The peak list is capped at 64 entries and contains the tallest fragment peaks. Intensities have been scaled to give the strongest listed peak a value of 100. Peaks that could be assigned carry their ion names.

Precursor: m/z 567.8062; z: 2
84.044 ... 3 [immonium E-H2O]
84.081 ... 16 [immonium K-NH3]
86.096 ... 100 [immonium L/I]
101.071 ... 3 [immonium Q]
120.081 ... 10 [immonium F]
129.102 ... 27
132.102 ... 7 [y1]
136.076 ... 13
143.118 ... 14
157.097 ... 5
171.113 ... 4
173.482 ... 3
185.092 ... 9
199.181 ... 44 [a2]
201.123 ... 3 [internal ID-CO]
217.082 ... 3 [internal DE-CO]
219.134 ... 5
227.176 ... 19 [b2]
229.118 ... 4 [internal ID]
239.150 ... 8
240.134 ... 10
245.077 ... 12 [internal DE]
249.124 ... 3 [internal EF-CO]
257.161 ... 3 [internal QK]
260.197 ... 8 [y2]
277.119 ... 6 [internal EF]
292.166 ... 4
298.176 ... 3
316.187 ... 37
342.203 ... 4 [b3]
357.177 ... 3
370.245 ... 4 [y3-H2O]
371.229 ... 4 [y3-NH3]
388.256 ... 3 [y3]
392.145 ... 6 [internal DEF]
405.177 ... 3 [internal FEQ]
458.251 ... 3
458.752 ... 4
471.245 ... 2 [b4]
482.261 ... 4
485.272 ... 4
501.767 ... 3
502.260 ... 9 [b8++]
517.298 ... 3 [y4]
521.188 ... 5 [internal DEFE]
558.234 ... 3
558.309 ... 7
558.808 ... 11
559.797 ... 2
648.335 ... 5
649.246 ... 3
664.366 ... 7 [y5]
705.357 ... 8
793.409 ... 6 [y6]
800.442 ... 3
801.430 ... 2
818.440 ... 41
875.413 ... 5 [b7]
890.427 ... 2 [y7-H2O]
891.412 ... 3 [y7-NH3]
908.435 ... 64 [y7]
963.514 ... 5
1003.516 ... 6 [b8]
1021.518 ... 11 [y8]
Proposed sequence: IIDEFEQKL, probability 99%
Formula: C52H83N11O17 | Calculated monoisotopic mass: 1133.5968 Da | Explained intensity: 61% | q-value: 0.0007 | Protein match: Condensin complex subunit 1 (NCAPD2, Q15021) | Location: 1281-1289 | Species: Homo sapiens | Order taken from the database: none

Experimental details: The sample was prepared from Homo sapiens. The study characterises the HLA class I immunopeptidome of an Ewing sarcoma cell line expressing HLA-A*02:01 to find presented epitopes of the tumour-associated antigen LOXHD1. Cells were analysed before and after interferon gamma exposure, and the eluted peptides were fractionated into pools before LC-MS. Sample conditions: run type: fraction series; strain: SK-N-MC expressing HLA-A*02:01; material: cells; health: Ewing sarcoma; treatment: interferon gamma; dose: 100 IU/mL; time: 24 h; extract: HLA class I peptides (bb7.2 immunoprecipitation); fraction: 1. No protease digestion was performed before the peptides were measured. Instrument used: Orbitrap Fusion. Fragmentation used: HCD.